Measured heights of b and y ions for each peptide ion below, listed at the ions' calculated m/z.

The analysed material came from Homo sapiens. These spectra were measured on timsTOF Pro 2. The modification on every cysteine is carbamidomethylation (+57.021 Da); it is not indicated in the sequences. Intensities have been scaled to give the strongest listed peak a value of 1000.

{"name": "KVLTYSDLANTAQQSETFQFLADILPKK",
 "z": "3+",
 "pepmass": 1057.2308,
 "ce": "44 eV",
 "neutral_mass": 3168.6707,
 "mz": [1125.592, 1090.073, 1044.645, 897.577, 882.980, 807.425, 784.493, 767.399, 713.456, 496.277, 485.345, 372.261],
 "intensity": [70, 589, 520, 620, 1000, 620, 768, 574, 333, 736, 504, 915],
 "assignment": ["y20++", "y19++", "y9", "y8", "y15++", "b7", "y7", "b14++", "y6", "b9++", "y4", "y3"]}

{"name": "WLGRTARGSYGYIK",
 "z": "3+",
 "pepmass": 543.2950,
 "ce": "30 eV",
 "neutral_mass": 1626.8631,
 "mz": [787.398, 741.386, 721.399, 685.378, 684.844, 664.857, 643.345, 614.341, 603.312, 421.243, 260.197],
 "intensity": [123, 427, 57, 149, 1000, 100, 135, 69, 393, 136, 114],
 "assignment": ["y7", "b13++", "y13++", "b6", "b12++", "y12++", "y5", "b5", "b11++", "b7++", "y2"]}

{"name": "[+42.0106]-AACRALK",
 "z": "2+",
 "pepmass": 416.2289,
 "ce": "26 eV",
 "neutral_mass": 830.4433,
 "mz": [718.403, 685.345, 647.366, 572.261, 501.224],
 "intensity": [605, 592, 484, 1000, 529],
 "assignment": ["y6", "b6", "y5", "b5", "b4"]}

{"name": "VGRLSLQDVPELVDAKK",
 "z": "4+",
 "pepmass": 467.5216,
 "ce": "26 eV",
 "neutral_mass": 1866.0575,
 "mz": [1194.648, 1113.615, 968.552, 899.520, 869.484, 802.467, 754.457, 673.424, 626.398, 597.828, 560.340, 513.314, 484.780, 461.272, 450.263, 435.246, 426.282, 346.245, 313.198],
 "intensity": [676, 64, 965, 699, 815, 636, 676, 376, 237, 665, 746, 526, 301, 844, 659, 1000, 561, 786, 393],
 "assignment": ["b11", "y10", "b9", "y8", "b8", "y7", "b7", "y6", "b6", "b11++", "y5", "b5", "b9++", "y4", "y8++", "b8++", "b4", "y3", "b3"]}

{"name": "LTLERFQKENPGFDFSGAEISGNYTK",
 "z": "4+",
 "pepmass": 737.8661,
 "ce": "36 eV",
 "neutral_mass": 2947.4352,
 "mz": [1269.617, 1259.674, 1145.631, 1140.568, 1126.537, 1084.026, 1039.505, 1019.505, 1016.589, 983.987, 982.484, 955.476, 911.960, 911.447, 888.494, 838.426, 782.404, 780.912, 707.378, 669.320, 637.307, 613.367, 582.288, 508.798, 411.224, 248.160, 215.139],
 "intensity": [407, 261, 198, 273, 213, 277, 364, 755, 198, 308, 316, 340, 372, 289, 316, 320, 640, 644, 490, 1000, 601, 518, 395, 292, 881, 514, 486],
 "assignment": ["b23++", "b10", "b9", "b20++", "y11", "b19++", "y10", "b18++", "b8", "b17++", "y9", "b16++", "b15++", "y8", "b7", "b14++", "y7", "b13++", "b12++", "y6", "y12++", "b5", "y5", "b8++", "y3", "y2", "b2"]}

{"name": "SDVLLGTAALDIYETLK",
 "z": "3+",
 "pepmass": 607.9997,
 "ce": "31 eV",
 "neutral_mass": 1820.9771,
 "mz": [1136.620, 994.546, 881.461, 766.435, 653.350, 490.287, 302.135],
 "intensity": [864, 809, 600, 418, 691, 1000, 600],
 "assignment": ["y10", "y8", "y7", "y6", "y5", "y4", "b3"]}

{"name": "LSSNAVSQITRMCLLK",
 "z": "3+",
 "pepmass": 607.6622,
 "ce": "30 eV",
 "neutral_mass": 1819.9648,
 "mz": [1162.644, 1001.526, 854.448, 837.937, 820.453, 810.932, 787.394, 767.416, 724.853, 710.394, 674.876, 625.341, 581.825, 473.235, 461.254, 402.198, 373.281, 288.155, 201.123],
 "intensity": [204, 294, 491, 343, 412, 1000, 543, 550, 509, 387, 363, 893, 356, 211, 574, 325, 221, 419, 287],
 "assignment": ["y9", "b10", "y15++", "b15++", "y6", "y14++", "b8", "y13++", "b13++", "y12++", "y11++", "y10++", "y9++", "b5", "y7++", "b4", "y3", "b3", "b2"]}

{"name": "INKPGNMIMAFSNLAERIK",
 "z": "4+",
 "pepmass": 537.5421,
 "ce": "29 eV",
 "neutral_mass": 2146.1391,
 "mz": [1148.642, 1077.605, 930.537, 755.387, 640.345, 616.378, 574.825, 539.306],
 "intensity": [344, 430, 914, 441, 979, 591, 645, 1000],
 "assignment": ["y10", "y9", "y8", "b7", "y11++", "y5", "y10++", "y9++"]}

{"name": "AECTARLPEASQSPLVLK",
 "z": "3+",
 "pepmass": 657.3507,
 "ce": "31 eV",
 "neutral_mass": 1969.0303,
 "mz": [1186.552, 1168.657, 1099.520, 1071.604, 1028.483, 950.004, 942.562, 912.470, 899.440, 885.483, 871.525, 855.928, 806.393, 805.467, 802.388, 784.493, 754.943, 749.851, 719.425, 701.325, 689.304, 657.809, 656.434, 593.780, 584.832, 569.402, 550.264, 514.745, 471.785, 450.224, 436.266, 361.118, 345.155, 260.197, 201.087],
 "intensity": [366, 256, 80, 321, 225, 317, 412, 546, 408, 1000, 374, 542, 332, 500, 218, 317, 195, 294, 504, 481, 279, 504, 569, 385, 523, 302, 450, 431, 447, 366, 38, 324, 588, 508, 84],
 "assignment": ["b11", "y11", "b10", "y10", "b9", "y17++", "y9", "b17++", "b8", "y16++", "y8", "b16++", "b15++", "y15++", "b7", "y7", "y14++", "b14++", "y13++", "b13++", "b6", "b12++", "y6", "b11++", "y11++", "y5", "b10++", "b9++", "y9++", "b8++", "y8++", "b3", "b6++", "y2", "b2"]}

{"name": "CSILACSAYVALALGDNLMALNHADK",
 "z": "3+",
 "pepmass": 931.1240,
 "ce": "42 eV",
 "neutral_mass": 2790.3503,
 "mz": [1595.821, 1493.749, 1482.737, 1411.700, 1309.628, 1298.616, 1272.651, 1265.616, 1241.594, 1216.109, 1196.544, 1159.567, 1126.567, 1125.507, 1124.048, 1044.033, 1026.438, 1012.524, 1000.517, 899.440, 883.467, 863.375, 833.933, 792.338, 768.400, 706.354, 705.306, 697.363, 621.301, 584.279, 545.275, 474.238, 470.236, 361.154, 248.070],
 "intensity": [197, 289, 230, 776, 118, 586, 678, 256, 487, 724, 369, 671, 480, 474, 829, 474, 335, 335, 756, 711, 651, 276, 487, 592, 684, 599, 546, 704, 1000, 375, 572, 750, 934, 907, 704],
 "assignment": ["y15", "b14", "y14", "y13", "b12", "y12", "y24++", "b24++", "y11", "y23++", "b11", "y22++", "y10", "b10", "y21++", "y20++", "b9", "y9", "y19++", "y8", "y17++", "b8", "y16++", "b7", "y7", "y13++", "b6", "y6", "y11++", "y5", "b5", "b4", "y4", "b3", "b2"]}

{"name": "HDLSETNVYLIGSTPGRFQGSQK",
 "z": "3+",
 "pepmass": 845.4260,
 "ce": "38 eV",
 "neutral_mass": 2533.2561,
 "mz": [1249.628, 1199.106, 1172.558, 1130.553, 1059.474, 1004.527, 765.875, 582.252, 419.225],
 "intensity": [678, 695, 652, 966, 542, 856, 1000, 483, 746],
 "assignment": ["y12", "y22++", "b10", "b21++", "b9", "y9", "b14++", "b5", "y4"]}